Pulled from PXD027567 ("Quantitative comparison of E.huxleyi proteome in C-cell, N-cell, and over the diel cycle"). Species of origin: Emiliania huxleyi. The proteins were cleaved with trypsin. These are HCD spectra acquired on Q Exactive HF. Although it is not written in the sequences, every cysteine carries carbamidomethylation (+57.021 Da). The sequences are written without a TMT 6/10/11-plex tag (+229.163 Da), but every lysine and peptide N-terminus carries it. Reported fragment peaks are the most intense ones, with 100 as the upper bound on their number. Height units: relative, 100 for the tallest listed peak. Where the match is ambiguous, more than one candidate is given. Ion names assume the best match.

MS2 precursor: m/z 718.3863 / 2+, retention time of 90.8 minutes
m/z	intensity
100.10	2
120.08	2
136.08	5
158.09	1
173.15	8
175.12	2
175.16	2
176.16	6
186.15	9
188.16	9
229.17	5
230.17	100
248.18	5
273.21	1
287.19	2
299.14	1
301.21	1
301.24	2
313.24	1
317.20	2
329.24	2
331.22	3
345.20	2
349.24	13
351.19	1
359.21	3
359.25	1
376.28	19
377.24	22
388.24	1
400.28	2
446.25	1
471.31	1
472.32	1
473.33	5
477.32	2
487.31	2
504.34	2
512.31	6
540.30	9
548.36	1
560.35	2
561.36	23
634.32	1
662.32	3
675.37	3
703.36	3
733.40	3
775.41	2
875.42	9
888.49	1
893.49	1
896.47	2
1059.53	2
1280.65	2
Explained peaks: 376.28 y1; 504.34 y2; 561.36 y3; 733.40 y5; 896.47 y6; 1059.53 y7; 377.24 b1; 540.30 b2; 703.36 b3; 875.42 b5; 359.25 y1-NH3; 487.31 y2-NH3; 349.24 a1; 512.31 a2; 675.37 a3; 120.08 imm(F); 136.08 imm(Y); 230.17 tag ion
Ranking: {"FYYGDGQK": "99%"}
Modifications: only the fixed ones | Precursor error: +2.2 ppm | Intensity explained: 70% | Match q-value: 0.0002 | Precursor neutral mass: 1434.758 Da | Stretches of unproven order: G4-D5